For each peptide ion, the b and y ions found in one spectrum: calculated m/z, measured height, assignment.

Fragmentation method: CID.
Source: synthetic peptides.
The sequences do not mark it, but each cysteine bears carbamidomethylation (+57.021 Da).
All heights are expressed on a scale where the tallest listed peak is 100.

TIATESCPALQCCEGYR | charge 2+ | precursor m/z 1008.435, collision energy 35
- 286.176, 1 <b3>
- 338.182, 1 <y2>
- 387.224, 1 <b4>
- 395.204, 3 <y3>
- 516.266, 3 <b5>
- 524.246, 3 <y4>
- 543.229, 1 <y8++>
- 578.747, 1 <y9++>
- 603.298, 1 <b6>
- 627.274, 1 <y10++>
- 684.277, 8 <y5>
- 707.289, 3 <y11++>
- 750.805, 2 <y12++>
- 763.329, 7 <b7>
- 815.326, 2 <y13++>
- 844.308, 33 <y6>
- 860.382, 1 <b8>
- 865.850, 14 <y14++>
- 901.369, 27 <y15++>
- 931.419, 4 <b9>
- 957.911, 1 <y16++>
- 972.366, 44 <y7>
- 1044.503, 7 <b10>
- 1085.450, 19 <y8>
- 1156.487, 3 <y9>
- 1172.562, 9 <b11>
- 1253.540, 100 <y10>
- 1332.592, 4 <b12>
- 1413.571, 22 <y11>
- 1492.623, 1 <b13>
- 1500.603, 23 <y12>
- 1621.666, 4 <b14>
- 1629.645, 4 <y13>
- 1678.687, 2 <b15>
- 1730.693, 1 <y14>
- 1801.730, 1 <y15>
- 1841.750, 5 <b16>
- 1914.814, 1 <y16>

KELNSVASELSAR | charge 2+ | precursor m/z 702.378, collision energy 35
- 246.156, 2 <y2>
- 258.145, 5 <b2>
- 333.188, 7 <y3>
- 336.190, 2 <b6++>
- 367.196, 1 <y7++>
- 371.229, 8 <b3>
- 415.224, 1 <b8++>
- 416.730, 1 <y8++>
- 446.272, 21 <y4>
- 460.246, 1 <y9++>
- 485.272, 6 <b4>
- 517.267, 1 <y10++>
- 536.288, 1 <b10++>
- 572.304, 5 <b5>
- 575.315, 11 <y5>
- 579.804, 1 <b11++>
- 615.322, 2 <b12++>
- 638.331, 9 <y12++>
- 662.347, 39 <y6>
- 671.372, 27 <b6>
- 733.384, 100 <y7>
- 742.409, 8 <b7>
- 829.441, 3 <b8>
- 832.452, 40 <y8>
- 919.484, 45 <y9>
- 958.484, 9 <b9>
- 1033.527, 42 <y10>
- 1071.568, 5 <b10>
- 1146.611, 53 <y11>
- 1158.600, 2 <b11>
- 1229.637, 4 <b12>
- 1275.654, 32 <y12>

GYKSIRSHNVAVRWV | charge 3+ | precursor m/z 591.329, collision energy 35
- 221.092, 1 <b2>
- 275.155, 1 <b5++>
- 280.171, 1 <y4++>
- 304.166, 1 <y2>
- 349.187, 2 <b3>
- 353.206, 1 <b6++>
- 365.224, 1 <y6++>
- 422.245, 1 <y7++>
- 436.219, 4 <b4>
- 460.267, 2 <y3>
- 465.251, 12 <b8++>
- 522.273, 17 <b9++>
- 534.291, 4 <y9++>
- 549.303, 4 <b5>
- 571.807, 14 <b10++>
- 607.325, 6 <b11++>
- 612.341, 10 <y10++>
- 630.372, 26 <y5>
- 656.860, 1 <b12++>
- 668.883, 21 <y11++>
- 705.404, 3 <b6>
- 712.399, 100 <y12++>
- 729.441, 12 <y6>
- 734.910, 4 <b13++>
- 776.447, 30 <y13++>
- 792.436, 1 <b7>
- 827.950, 2 <b14++>
- 843.484, 7 <y7>
- 929.495, 3 <b8>
- 980.542, 1 <y8>
- 1067.574, 1 <y9>

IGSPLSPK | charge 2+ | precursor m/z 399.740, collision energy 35
- 147.113, 3 <y1>
- 171.113, 50 <b2>
- 222.644, 1 <y4++>
- 244.166, 16 <y2>
- 258.145, 42 <b3>
- 271.171, 16 <y5++>
- 314.687, 44 <y6++>
- 331.198, 18 <y3>
- 343.198, 4 <y7++>
- 355.198, 4 <b4>
- 444.282, 10 <y4>
- 468.282, 7 <b5>
- 541.334, 95 <y5>
- 555.314, 6 <b6>
- 628.366, 100 <y6>
- 652.366, 2 <b7>
- 685.388, 100 <y7>

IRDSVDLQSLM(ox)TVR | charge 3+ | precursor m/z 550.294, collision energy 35
- 175.119, 7 <y1>
- 188.121, 1 <y3++>
- 236.629, 1 <b4++>
- 261.639, 3 <y4++>
- 270.192, 1 <b2>
- 274.187, 12 <y2>
- 286.164, 1 <b5++>
- 318.181, 7 <y5++>
- 343.677, 5 <b6++>
- 361.697, 21 <y6++>
- 375.235, 29 <y3>
- 385.219, 2 <b3>
- 400.219, 28 <b7++>
- 425.726, 23 <y7++>
- 464.248, 75 <b8++>
- 472.251, 2 <b4>
- 482.268, 12 <y8++>
- 507.764, 37 <b9++>
- 522.270, 68 <y4>
- 539.782, 6 <y9++>
- 564.306, 13 <b10++>
- 571.320, 10 <b5>
- 589.316, 1 <y10++>
- 632.832, 1 <y11++>
- 635.354, 51 <y5>
- 637.824, 18 <b11++>
- 686.347, 41 <b6>
- 688.348, 13 <b12++>
- 690.345, 1 <y12++>
- 722.387, 100 <y6>
- 737.882, 17 <b13++>
- 768.396, 1 <y13++>
- 799.431, 29 <b7>
- 850.445, 13 <y7>
- 927.489, 17 <b8>
- 963.529, 1 <y8>
- 1014.521, 5 <b9>
- 1127.605, 1 <b10>
- 1274.641, 1 <b11>

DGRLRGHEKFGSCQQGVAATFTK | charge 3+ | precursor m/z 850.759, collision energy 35
- 248.160, 8 <y2>
- 248.642, 2 <y4++>
- 284.160, 1 <y5++>
- 299.675, 1 <b5++>
- 328.185, 5 <b6++>
- 329.157, 4 <b3>
- 369.213, 2 <y7++>
- 395.229, 28 <y3>
- 396.715, 9 <b7++>
- 442.241, 4 <b4>
- 461.236, 15 <b8++>
- 461.753, 12 <y9++>
- 496.277, 27 <y4>
- 525.284, 23 <b9++>
- 525.783, 23 <y10++>
- 567.314, 26 <y5>
- 598.818, 19 <b10++>
- 627.329, 16 <b11++>
- 638.351, 55 <y6>
- 649.314, 5 <y12++>
- 655.363, 9 <b6>
- 670.845, 17 <b12++>
- 677.825, 9 <y13++>
- 737.419, 16 <y7>
- 750.860, 19 <b13++>
- 792.422, 27 <b7>
- 794.441, 35 <y8>
- 814.889, 50 <b14++>
- 815.406, 50 <y15++>
- 878.918, 28 <b15++>
- 879.928, 12 <y16++>
- 907.429, 23 <b16++>
- 921.465, 14 <b8>
- 922.499, 13 <y9>
- 948.457, 39 <y17++>
- 956.963, 30 <b17++>
- 976.968, 20 <y18++>
- 992.482, 67 <b18++>
- 1028.000, 100 <b19++>
- 1049.560, 10 <b9>
- 1050.558, 11 <y10>
- 1055.018, 16 <y19++>
- 1111.560, 15 <y20++>
- 1189.611, 8 <y21++>
- 1196.628, 6 <b10>
- 1202.582, 76 <b22++>
- 1210.589, 15 <y11>
- 1253.650, 2 <b11>
- 1297.620, 5 <y12>
- 1340.682, 1 <b12>
- 1354.642, 15 <y13>
- 1500.712, 1 <b13>
- 1501.710, 5 <y14>
- 1629.805, 13 <y15>
- 1758.848, 2 <y16>
- 1912.919, 1 <b17>

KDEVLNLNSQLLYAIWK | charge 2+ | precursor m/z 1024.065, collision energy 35
- 333.192, 20 <y2>
- 373.172, 2 <b3>
- 446.276, 13 <y3>
- 472.240, 7 <b4>
- 507.267, 1 <b9++>
- 517.313, 22 <y4>
- 561.321, 1 <y9++>
- 571.296, 1 <b10++>
- 585.324, 20 <b5>
- 618.343, 1 <y10++>
- 627.838, 3 <b11++>
- 680.377, 37 <y5>
- 684.380, 6 <b12++>
- 699.367, 10 <b6>
- 731.906, 2 <y12++>
- 765.912, 4 <b13++>
- 788.448, 1 <y13++>
- 793.461, 24 <y6>
- 801.430, 10 <b14++>
- 812.451, 26 <b7>
- 837.983, 2 <y14++>
- 857.972, 7 <b15++>
- 902.504, 2 <y15++>
- 906.545, 22 <y7>
- 926.494, 13 <b8>
- 951.012, 19 <b16++>
- 960.017, 9 <y16++>
- 1013.526, 5 <b9>
- 1034.603, 8 <y8>
- 1121.635, 40 <y9>
- 1141.585, 11 <b10>
- 1235.678, 100 <y10>
- 1254.669, 19 <b11>
- 1348.762, 50 <y11>
- 1367.753, 34 <b12>
- 1462.805, 90 <y12>
- 1530.816, 36 <b13>
- 1575.889, 54 <y13>
- 1601.853, 32 <b14>
- 1674.958, 14 <y14>
- 1714.937, 77 <b15>
- 1804.000, 9 <y15>
- 1901.017, 7 <b16>
- 1919.027, 7 <y16>

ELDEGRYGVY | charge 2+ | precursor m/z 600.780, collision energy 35
- 182.081, 57 <y1>
- 243.134, 11 <b2>
- 281.150, 14 <y2>
- 338.171, 7 <y3>
- 357.682, 1 <y6++>
- 358.161, 3 <b3>
- 422.203, 3 <y7++>
- 432.198, 1 <b7++>
- 460.709, 5 <b8++>
- 479.717, 17 <y8++>
- 487.203, 37 <b4>
- 501.234, 84 <y4>
- 510.243, 100 <b9++>
- 536.259, 3 <y9++>
- 544.225, 1 <b5>
- 657.336, 7 <y5>
- 700.326, 18 <b6>
- 714.357, 67 <y6>
- 843.400, 19 <y7>
- 863.389, 7 <b7>
- 920.411, 12 <b8>
- 958.427, 50 <y8>
- 1019.479, 79 <b9>

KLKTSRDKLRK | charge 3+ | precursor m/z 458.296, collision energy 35
- 242.186, 1 <b2>
- 303.214, 2 <y2>
- 357.735, 4 <b6++>
- 370.281, 2 <b3>
- 415.248, 2 <b7++>
- 451.780, 3 <y7++>
- 502.304, 32 <y8++>
- 535.838, 2 <b9++>
- 544.393, 7 <y4>
- 566.352, 59 <y9++>
- 613.888, 17 <b10++>
- 622.893, 100 <y10++>
- 659.420, 1 <y5>
- 829.489, 1 <b7>
- 1070.668, 1 <b9>

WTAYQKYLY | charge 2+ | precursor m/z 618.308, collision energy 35
- 182.081, 18 <y1>
- 288.134, 27 <b2>
- 295.165, 30 <y2>
- 359.171, 6 <b3>
- 389.698, 1 <b6++>
- 439.226, 2 <y6++>
- 458.229, 7 <y3>
- 471.229, 11 <b7++>
- 474.745, 2 <y7++>
- 522.235, 10 <b4>
- 525.269, 1 <y8++>
- 527.771, 71 <b8++>
- 586.324, 23 <y4>
- 650.293, 14 <b5>
- 714.382, 25 <y5>
- 778.388, 8 <b6>
- 877.445, 38 <y6>
- 941.452, 55 <b7>
- 948.483, 100 <y7>
- 1049.530, 11 <y8>
- 1054.536, 80 <b8>

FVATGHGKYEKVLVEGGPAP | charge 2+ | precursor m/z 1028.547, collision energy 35
- 318.181, 1 <b3>
- 341.182, 1 <y4>
- 398.203, 1 <y5>
- 419.229, 1 <b4>
- 476.250, 1 <b5>
- 483.785, 1 <y10++>
- 527.246, 2 <y6>
- 548.306, 1 <y11++>
- 613.309, 4 <b6>
- 626.314, 2 <y7>
- 659.351, 1 <b12++>
- 670.331, 3 <b7>
- 722.396, 1 <y14++>
- 739.398, 3 <y8>
- 765.427, 4 <b14++>
- 790.925, 3 <y15++>
- 798.426, 5 <b8>
- 819.436, 1 <y16++>
- 829.949, 8 <b15++>
- 838.467, 2 <y9>
- 858.459, 4 <b16++>
- 869.960, 3 <y17++>
- 886.970, 12 <b17++>
- 905.478, 3 <y18++>
- 935.497, 7 <b18++>
- 955.013, 2 <y19++>
- 961.489, 4 <b9>
- 966.562, 7 <y10>
- 971.015, 100 <b19++>
- 1090.532, 6 <b10>
- 1095.604, 3 <y11>
- 1218.627, 6 <b11>
- 1258.668, 6 <y12>
- 1317.695, 8 <b12>
- 1386.763, 2 <y13>
- 1430.779, 7 <b13>
- 1443.784, 6 <y14>
- 1529.848, 16 <b14>
- 1580.843, 1 <y15>
- 1637.865, 1 <y16>
- 1658.890, 6 <b15>
- 1715.911, 1 <b16>
- 1738.912, 1 <y17>
- 1772.933, 5 <b17>

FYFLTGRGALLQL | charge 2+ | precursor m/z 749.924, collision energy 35
- 260.160, 9 <y2>
- 311.139, 6 <b2>
- 373.245, 11 <y3>
- 414.259, 1 <y8++>
- 443.235, 1 <b7++>
- 458.207, 8 <b3>
- 464.782, 1 <y9++>
- 486.329, 7 <y4>
- 507.264, 1 <b9++>
- 521.324, 1 <y10++>
- 557.366, 1 <y5>
- 563.806, 10 <b10++>
- 571.292, 5 <b4>
- 594.859, 6 <y11++>
- 614.387, 4 <y6>
- 620.348, 28 <b11++>
- 672.339, 6 <b5>
- 684.377, 100 <b12++>
- 729.361, 1 <b6>
- 770.488, 2 <y7>
- 827.510, 18 <y8>
- 885.462, 11 <b7>
- 928.557, 16 <y9>
- 942.483, 2 <b8>
- 1013.520, 28 <b9>
- 1041.641, 8 <y10>
- 1126.604, 49 <b10>
- 1188.710, 6 <y11>
- 1239.688, 54 <b11>
- 1367.747, 1 <b12>

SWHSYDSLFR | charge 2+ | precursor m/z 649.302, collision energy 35
- 274.119, 2 <b2>
- 319.169, 1 <y5++>
- 322.187, 2 <y2>
- 331.140, 1 <b5++>
- 400.701, 1 <y6++>
- 411.178, 10 <b3>
- 432.170, 2 <b7++>
- 435.271, 1 <y3>
- 444.217, 1 <y7++>
- 488.712, 3 <b8++>
- 498.210, 5 <b4>
- 512.746, 100 <y8++>
- 522.303, 16 <y4>
- 562.246, 1 <b9++>
- 605.786, 6 <y9++>
- 637.330, 7 <y5>
- 661.273, 1 <b5>
- 776.300, 8 <b6>
- 800.394, 13 <y6>
- 863.332, 1 <b7>
- 887.426, 39 <y7>
- 976.416, 1 <b8>
- 1024.485, 11 <y8>
- 1123.484, 2 <b9>
- 1210.564, 1 <y9>

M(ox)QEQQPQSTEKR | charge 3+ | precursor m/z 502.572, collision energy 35
- 175.119, 7 <y1>
- 267.156, 3 <y4++>
- 276.101, 16 <b2>
- 303.214, 20 <y2>
- 310.672, 3 <y5++>
- 405.144, 17 <b3>
- 423.227, 100 <y7++>
- 432.257, 4 <y3>
- 487.257, 26 <y8++>
- 533.202, 17 <b4>
- 533.304, 17 <y4>
- 551.286, 51 <y9++>
- 615.807, 66 <y10++>
- 620.336, 27 <y5>
- 661.261, 25 <b5>
- 666.298, 15 <b11++>
- 679.837, 26 <y11++>
- 748.395, 4 <y6>
- 758.314, 1 <b6>
- 845.448, 11 <y7>
- 886.372, 1 <b7>
- 973.404, 1 <b8>
- 973.506, 1 <y8>
- 1101.565, 1 <y9>